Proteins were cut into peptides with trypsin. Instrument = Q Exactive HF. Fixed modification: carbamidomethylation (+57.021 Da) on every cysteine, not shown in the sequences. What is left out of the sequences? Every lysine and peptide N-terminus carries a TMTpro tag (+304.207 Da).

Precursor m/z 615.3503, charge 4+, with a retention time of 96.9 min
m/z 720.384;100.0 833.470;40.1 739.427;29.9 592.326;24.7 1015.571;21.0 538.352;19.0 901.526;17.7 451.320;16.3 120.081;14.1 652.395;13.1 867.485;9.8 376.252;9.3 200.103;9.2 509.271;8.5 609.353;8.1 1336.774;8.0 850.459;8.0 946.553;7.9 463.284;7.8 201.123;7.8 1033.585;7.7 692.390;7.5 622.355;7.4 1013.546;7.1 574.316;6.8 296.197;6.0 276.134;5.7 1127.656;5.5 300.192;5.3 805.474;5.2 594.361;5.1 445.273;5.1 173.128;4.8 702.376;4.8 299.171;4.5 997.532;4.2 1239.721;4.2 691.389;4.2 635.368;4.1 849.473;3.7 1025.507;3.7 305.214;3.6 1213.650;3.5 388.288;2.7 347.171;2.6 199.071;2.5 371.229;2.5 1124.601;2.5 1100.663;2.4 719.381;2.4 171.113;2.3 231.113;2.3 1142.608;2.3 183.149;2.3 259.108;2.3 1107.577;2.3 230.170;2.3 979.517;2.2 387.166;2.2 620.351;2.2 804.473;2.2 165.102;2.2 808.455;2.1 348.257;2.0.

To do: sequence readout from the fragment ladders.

The neutral mass is 2457.372 Da for the 4+ precursor at m/z 615.3503.

y series from the C-terminal end, starting value H2O + H+ (19.018):
y1 451.320: +432.302 = K(+304.21)
y2 538.352: +87.032 = S
y3 652.395: +114.043 = N
y4 739.427: +87.032 = S
y5 867.485: +128.058 = Q
y7 1142.608: +275.123 = maybe F + Q; order not shown
y8 1213.650: +71.042 = A
From the final y ion to the whole peptide (MH+): 1244.73 = a stretch of undetermined residues

Stepping through the b ions from the N-terminus, beginning from a proton (1.007):
b1 376.252: +375.245 = A with the terminal +304.21
b2 463.284: +87.032 = S
b3 592.326: +129.042 = E
b4 720.384: +128.058 = Q
b5 833.470: +113.086 = L/I
b6 946.553: +113.083 = L/I
b7 1033.585: +87.032 = S

The complement of y 1213.650 lies 212.15 from b 1033.585: maybe L/I + V; order not shown

Together the steps give ASEQLLS[212.15 Da]A[275.123 Da]QSNSK, with each open stretch written as its mass. Leu and Ile weigh the same, so both are written L.

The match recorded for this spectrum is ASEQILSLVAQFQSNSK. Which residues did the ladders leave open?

LV accounts for the 212.15 gap (calc. 212.152).
QF accounts for the 275.123 gap (calc. 275.127).
Its calculated mass is 2457.372 Da, and the precursor gives 2457.372.

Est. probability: 99%
Peak annotations:
Imm-F: 120.081
internal-VA: 171.113
internal-LS-28: 173.128
internal-AQ: 200.103
internal-LS: 201.123
internal-QF: 276.134
internal-VAQ: 299.171
internal-SLV: 300.192
tag ion: 305.214
internal-AQF: 347.171
a1: 348.257
internal-SLVA: 371.229
b1: 376.252
b2-18: 445.273
y1: 451.320
b2: 463.284
y2: 538.352
b3-18: 574.316
b3: 592.326
y3-17: 635.368
y3: 652.395
a4: 692.390
b4-18: 702.376
b4: 720.384
y4: 739.427
a5: 805.474
b5: 833.470
y5-18: 849.473
y5-17: 850.459
y5: 867.485
b6: 946.553
y6-17: 997.532
b7-18: 1015.571
b7: 1033.585
y7-18: 1124.601
y7: 1142.608
y8: 1213.650